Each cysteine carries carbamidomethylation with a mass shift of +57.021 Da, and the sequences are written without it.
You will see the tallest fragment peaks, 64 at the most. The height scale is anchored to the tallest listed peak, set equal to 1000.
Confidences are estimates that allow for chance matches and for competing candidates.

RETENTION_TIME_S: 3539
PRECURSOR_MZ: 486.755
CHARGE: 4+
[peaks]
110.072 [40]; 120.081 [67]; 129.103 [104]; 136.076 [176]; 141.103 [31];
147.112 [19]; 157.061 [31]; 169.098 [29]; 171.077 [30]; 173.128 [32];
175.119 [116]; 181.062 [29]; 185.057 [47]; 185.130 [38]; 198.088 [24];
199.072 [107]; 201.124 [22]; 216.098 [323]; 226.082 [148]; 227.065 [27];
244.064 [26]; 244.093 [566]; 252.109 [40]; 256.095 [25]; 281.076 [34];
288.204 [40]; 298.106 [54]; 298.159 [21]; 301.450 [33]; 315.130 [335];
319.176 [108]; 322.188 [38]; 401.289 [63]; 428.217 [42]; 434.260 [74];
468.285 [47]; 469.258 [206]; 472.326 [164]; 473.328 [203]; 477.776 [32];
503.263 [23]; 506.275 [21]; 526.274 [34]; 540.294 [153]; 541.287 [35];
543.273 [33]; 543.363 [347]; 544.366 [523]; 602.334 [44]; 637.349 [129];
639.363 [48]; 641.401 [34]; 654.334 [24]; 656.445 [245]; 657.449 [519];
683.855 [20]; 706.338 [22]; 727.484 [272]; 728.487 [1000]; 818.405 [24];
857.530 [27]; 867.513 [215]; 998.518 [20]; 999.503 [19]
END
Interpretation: KWTSVSEKPTYPAFFR
Conf.: 99%
Also possible: nothing close
Elemental formula: C93H134N22O24 | Share of listed intensity explained: 15% | Bond coverage: 9 of 15 | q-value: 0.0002 | Protein: Beta-galactosidase (si:dkey-224e22.2, A0A8M3AS61) | Taxon: Danio rerio | Observed mass: 1942.991 Da | Order taken from the database: K1-S4, S6-E7, P9-Y11
Peak annotations: 175.119 = y(1) +R, 322.188 = y(2) +F, 469.258 = y(3) +F, 540.294 = y(4) +A, 637.349 = y(5) +P, 319.176 = y(5)++, 998.518 = y(8) +PTY, 503.263 = b(4), 602.334 = b(5) +V, 818.405 = b(7) +SE, 654.334 = b(11)++, 298.159 = b(2)-NH3, 120.081 = Imm-F, 136.076 = Imm-Y

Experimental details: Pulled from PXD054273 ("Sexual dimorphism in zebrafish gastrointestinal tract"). This one is from Danio rerio. Recorded for this sample: material: gastrointestinal tract. Proteolysis was carried out with trypsin. Setup: Q Exactive HF, HCD.